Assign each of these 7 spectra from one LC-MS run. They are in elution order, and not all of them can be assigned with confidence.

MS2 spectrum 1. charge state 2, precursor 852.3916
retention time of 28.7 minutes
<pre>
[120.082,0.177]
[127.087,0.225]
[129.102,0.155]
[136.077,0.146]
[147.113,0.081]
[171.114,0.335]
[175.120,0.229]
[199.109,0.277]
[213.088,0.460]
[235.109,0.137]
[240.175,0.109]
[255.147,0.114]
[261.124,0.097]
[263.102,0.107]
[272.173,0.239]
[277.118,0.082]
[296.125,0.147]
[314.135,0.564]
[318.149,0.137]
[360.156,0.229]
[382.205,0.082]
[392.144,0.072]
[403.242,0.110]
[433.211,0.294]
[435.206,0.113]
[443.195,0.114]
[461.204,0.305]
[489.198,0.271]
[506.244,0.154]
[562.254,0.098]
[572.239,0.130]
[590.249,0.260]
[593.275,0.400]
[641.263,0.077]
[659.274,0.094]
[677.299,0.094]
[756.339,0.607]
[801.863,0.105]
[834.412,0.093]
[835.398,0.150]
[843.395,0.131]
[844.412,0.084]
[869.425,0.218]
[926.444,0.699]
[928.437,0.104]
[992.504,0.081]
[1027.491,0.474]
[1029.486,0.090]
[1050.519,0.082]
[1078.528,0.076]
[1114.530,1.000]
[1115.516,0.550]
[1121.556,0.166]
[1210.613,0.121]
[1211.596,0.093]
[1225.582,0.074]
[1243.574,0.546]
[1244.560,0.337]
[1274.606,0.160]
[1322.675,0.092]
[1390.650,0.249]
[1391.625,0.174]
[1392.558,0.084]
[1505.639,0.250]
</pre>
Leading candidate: TPDFESTGLYSAM(+31.99)PR [0.90]
Elemental formula: C73H110N18O27S
Precursor error: +10.4 ppm
Precursor neutral mass: 1702.769 Da
Residues whose order the peaks leave open: none
Peak annotations:
1114.530 → y10
926.444 → y8
756.339 → y6
314.135 → b3
1243.574 → y11
1027.491 → y9
213.088 → internal PD
593.275 → y5
171.114 → a2
461.204 → b4
433.211 → a4
199.109 → b2
489.198 → internal PDFE
590.249 → b5
1390.650 → y12
272.173 → y2
360.156 → internal PDF
175.120 → y1
869.425 → y7
120.082 → immonium F
506.244 → y4
296.125 → b3-H2O
136.077 → immonium Y
235.109 → internal DF-CO
572.239 → b5-H2O
443.195 → b4-H2O
255.147 → y2-NH3
435.206 → y3
263.102 → internal DF
801.863 → y14^2+
562.254 → a5
659.274 → b6-H2O
277.118 → internal FE

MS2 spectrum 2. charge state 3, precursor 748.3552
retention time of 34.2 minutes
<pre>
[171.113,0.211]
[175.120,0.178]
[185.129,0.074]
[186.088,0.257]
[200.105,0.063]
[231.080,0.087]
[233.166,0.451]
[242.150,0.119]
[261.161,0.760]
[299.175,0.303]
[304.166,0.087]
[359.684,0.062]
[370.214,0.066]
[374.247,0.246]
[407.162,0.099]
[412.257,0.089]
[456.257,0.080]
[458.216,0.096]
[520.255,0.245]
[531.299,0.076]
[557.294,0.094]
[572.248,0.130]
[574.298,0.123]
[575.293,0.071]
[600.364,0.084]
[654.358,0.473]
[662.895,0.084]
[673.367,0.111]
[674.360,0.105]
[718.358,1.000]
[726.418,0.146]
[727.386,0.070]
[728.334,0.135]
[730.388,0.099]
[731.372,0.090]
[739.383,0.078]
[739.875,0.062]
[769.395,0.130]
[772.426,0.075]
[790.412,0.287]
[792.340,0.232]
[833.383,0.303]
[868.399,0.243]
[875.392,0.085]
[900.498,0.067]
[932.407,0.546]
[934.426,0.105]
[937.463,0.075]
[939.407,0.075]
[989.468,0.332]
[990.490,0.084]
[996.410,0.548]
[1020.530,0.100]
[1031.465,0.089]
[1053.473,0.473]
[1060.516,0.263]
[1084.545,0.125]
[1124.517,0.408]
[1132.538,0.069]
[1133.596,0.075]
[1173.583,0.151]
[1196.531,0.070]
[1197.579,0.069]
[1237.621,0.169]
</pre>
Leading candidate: VAAQGFVVGAM(+15.99)TVGM(+31.99)GYSMYR [0.20] / VAAQGFVVGAM(+15.99)TVGMGYSM(+31.99)YR [0.20]
Precursor neutral mass: 2242.044 Da
Peak annotations, taking the likeliest candidate:
996.410 → y8
171.113 → b2
175.120 → y1
574.298 → b6
242.150 → b3
673.367 → b7
772.426 → b8
1196.531 → y10
900.498 → b10
370.214 → b4

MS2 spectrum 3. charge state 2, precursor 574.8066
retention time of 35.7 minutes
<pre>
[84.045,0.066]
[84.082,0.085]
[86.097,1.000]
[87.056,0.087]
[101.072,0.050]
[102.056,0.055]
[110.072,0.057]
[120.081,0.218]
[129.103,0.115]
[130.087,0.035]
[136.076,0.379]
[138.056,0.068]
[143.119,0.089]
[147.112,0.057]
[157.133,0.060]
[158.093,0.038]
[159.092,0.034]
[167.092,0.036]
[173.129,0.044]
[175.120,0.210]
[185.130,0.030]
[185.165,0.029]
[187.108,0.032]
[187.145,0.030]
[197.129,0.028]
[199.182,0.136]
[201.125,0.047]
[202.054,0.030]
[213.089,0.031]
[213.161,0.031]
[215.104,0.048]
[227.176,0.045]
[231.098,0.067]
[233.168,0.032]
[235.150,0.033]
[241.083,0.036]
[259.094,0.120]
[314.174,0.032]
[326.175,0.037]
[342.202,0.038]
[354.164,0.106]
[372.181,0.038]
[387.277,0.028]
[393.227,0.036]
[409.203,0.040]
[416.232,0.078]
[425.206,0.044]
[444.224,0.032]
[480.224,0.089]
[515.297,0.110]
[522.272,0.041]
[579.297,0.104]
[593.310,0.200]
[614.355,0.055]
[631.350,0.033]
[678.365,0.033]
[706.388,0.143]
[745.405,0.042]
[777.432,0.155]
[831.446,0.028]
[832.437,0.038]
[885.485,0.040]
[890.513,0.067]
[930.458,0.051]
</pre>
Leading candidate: EQ(+0.98)LAIAEFAR [0.99]
Elemental formula: C51H81N13O17
Precursor error: +9.8 ppm
Precursor neutral mass: 1147.599 Da
Residues whose order the peaks leave open: E1-Q2, F8-A9
Peak annotations:
86.097 → immonium L/I
120.081 → immonium F
175.120 → y1
593.310 → y5
777.432 → y7
706.388 → y6
259.094 → b2
354.164 → b3-H2O
890.513 → y8
231.098 → a2
84.045 → immonium E-H2O
157.133 → internal LA-CO
102.056 → a1
425.206 → b4-H2O
522.272 → y4
372.181 → b3
158.093 → y1-NH3
241.083 → b2-H2O
393.227 → y3
314.174 → internal Q(+0.98)LA
185.130 → internal LA

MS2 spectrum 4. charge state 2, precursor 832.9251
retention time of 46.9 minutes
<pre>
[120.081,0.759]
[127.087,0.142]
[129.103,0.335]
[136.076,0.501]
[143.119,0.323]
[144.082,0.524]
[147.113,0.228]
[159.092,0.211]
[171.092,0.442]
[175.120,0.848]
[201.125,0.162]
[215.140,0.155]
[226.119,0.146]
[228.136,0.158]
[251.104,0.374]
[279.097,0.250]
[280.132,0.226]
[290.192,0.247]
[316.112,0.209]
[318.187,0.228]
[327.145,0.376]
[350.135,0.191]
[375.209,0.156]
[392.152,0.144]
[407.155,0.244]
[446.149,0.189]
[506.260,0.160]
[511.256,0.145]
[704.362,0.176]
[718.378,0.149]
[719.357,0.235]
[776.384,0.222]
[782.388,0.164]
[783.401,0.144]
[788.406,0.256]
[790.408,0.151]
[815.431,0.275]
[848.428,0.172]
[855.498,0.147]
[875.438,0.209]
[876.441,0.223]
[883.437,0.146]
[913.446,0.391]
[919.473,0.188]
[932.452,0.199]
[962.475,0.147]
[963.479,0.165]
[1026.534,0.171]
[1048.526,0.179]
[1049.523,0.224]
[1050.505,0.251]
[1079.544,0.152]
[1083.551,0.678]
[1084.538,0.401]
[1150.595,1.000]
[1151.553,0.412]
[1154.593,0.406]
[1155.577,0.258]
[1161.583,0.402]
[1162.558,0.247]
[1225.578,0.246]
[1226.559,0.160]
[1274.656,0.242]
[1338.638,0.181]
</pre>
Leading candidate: LGGPE(+57.02)AGLGEYLFER [0.60] / (+57.02)-LGGPEAGLGEYLFER [0.15]
Precursor neutral mass: 1663.836 Da
Peak annotations, taking the likeliest candidate:
175.120 → y1
120.081 → immonium F
1083.551 → y9
136.076 → immonium Y
1154.593 → y10
913.446 → y7
143.119 → a2
719.357 → y12^2+
776.384 → y14^2+
350.135 → internal GEY
1026.534 → y8
228.136 → b3
511.256 → b5

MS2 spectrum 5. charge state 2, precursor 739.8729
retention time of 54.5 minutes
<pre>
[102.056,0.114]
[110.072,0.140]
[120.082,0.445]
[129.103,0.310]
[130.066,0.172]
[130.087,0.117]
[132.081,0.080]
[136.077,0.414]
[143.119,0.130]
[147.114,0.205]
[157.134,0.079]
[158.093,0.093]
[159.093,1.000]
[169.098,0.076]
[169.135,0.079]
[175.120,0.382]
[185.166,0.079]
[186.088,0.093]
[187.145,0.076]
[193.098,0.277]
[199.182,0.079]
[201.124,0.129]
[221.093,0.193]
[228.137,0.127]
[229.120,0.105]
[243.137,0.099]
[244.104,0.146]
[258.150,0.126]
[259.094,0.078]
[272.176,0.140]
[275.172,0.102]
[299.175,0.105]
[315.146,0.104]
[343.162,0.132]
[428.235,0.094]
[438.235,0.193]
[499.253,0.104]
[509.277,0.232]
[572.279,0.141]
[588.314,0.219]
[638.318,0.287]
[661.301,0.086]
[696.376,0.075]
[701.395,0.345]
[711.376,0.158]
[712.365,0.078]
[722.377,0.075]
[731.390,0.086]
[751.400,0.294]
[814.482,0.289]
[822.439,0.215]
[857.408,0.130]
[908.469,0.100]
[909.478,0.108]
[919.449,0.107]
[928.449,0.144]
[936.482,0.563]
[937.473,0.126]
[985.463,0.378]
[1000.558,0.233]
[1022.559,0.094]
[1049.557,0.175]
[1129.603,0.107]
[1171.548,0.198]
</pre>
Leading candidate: GYEEWLLNE(+57.02)IR [0.70]
Precursor neutral mass: 1477.731 Da
Peak annotations:
159.093 → immonium W
136.077 → immonium Y
175.120 → y1
701.395 → y5
814.482 → y6
193.098 → a2
1000.558 → y7
588.314 → y4
221.093 → b2
102.056 → immonium E
1129.603 → y8
158.093 → y1-NH3

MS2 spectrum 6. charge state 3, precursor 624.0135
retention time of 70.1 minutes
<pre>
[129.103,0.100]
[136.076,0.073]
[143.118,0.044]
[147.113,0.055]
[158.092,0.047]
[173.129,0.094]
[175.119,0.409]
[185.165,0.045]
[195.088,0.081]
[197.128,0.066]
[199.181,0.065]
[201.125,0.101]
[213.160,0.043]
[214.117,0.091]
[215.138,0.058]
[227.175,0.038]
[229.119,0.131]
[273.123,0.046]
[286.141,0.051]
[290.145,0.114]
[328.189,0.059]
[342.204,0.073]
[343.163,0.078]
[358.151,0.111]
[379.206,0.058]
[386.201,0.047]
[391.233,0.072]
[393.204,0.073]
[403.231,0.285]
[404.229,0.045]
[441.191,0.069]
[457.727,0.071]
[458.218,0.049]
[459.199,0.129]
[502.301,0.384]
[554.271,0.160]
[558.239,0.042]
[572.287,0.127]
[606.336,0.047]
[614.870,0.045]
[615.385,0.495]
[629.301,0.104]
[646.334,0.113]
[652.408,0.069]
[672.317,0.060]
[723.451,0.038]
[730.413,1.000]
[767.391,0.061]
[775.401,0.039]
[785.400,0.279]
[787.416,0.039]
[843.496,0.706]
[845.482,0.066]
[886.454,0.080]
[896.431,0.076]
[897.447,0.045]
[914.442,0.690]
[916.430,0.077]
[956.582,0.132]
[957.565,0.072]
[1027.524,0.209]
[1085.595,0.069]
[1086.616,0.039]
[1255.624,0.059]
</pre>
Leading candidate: GHYTIGK(+27.99)EIIDLVLDR [0.90]
Elemental formula: C84H136N22O26
Precursor error: +10.2 ppm
Precursor neutral mass: 1869.019 Da
Residues whose order the peaks leave open: G1-H2
Peak annotations:
730.413 → y6
843.496 → y7
914.442 → b8
615.385 → y5
175.119 → y1
502.301 → y4
403.231 → y3
785.400 → b7
1027.524 → b9
554.271 → b5-H2O
956.582 → y8
229.119 → internal ID
459.199 → b4
572.287 → b5
290.145 → y2
358.151 → b3
629.301 → b6
201.125 → internal ID-CO
214.117 → internal GK(+27.99)
195.088 → b2
343.163 → internal GK(+27.99)E
896.431 → b8-H2O
393.204 → b7^2+
342.204 → internal IID
136.076 → immonium Y
457.727 → b8^2+
441.191 → b4-H2O
197.128 → internal TI-H2O
199.181 → internal II-CO
767.391 → b7-H2O
1255.624 → b11
328.189 → internal DLV
215.138 → internal TI
286.141 → internal K(+27.99)E
386.201 → y3-NH3
158.092 → y1-NH3
273.123 → y2-NH3
185.165 → internal LV-CO
213.160 → internal LV
227.175 → internal II

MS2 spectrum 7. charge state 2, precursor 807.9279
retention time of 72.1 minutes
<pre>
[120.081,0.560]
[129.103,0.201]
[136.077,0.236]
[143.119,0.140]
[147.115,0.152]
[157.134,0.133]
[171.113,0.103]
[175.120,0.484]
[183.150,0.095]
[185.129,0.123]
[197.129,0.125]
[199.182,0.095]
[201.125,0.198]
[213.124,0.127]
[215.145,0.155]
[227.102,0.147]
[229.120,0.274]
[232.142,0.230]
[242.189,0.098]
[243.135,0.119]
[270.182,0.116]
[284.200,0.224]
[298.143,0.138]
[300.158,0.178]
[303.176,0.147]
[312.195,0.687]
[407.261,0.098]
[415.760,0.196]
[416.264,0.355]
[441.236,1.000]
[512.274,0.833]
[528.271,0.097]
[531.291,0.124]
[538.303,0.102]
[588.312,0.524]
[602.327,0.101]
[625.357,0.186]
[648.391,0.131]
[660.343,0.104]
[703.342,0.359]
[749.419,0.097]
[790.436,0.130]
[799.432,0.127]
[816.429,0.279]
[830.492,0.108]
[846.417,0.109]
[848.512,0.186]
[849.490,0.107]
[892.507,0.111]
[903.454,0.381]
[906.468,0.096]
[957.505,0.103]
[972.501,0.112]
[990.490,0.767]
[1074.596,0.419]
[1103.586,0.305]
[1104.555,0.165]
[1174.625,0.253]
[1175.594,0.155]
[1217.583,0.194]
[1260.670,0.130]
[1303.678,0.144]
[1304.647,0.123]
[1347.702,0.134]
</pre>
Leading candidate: (+27.99)-LAVEALSSLDGDLAGR [0.90]
Elemental formula: C68H115N19O26
Precursor error: +9.4 ppm
Precursor neutral mass: 1613.841 Da
Residues whose order the peaks leave open: L1-A2
Peak annotations:
441.236 → b4
512.274 → b5
990.490 → y10
312.195 → b3
588.312 → y6
175.120 → y1
903.454 → y9
703.342 → y7
416.264 → y4
1103.586 → y11
816.429 → y8
229.120 → internal VE
1174.625 → y12
232.142 → y2
284.200 → a3
201.125 → internal LS
625.357 → b6
300.158 → internal AVE
303.176 → y3
1303.678 → y13
143.119 → internal AV-CO
213.124 → b2
799.432 → b8
531.291 → y5
185.129 → a2
171.113 → internal AV

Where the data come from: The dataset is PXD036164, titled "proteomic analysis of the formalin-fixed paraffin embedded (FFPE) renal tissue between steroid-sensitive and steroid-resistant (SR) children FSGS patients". In terms of species, the sample is from Homo sapiens. Experimental condition: material: kidney biopsy, formalin-fixed paraffin-embedded; clinical group: focal segmental glomerulosclerosis (children). The digestion used trypsin. Instrument: Q Exactive HF; fragmentation: HCD.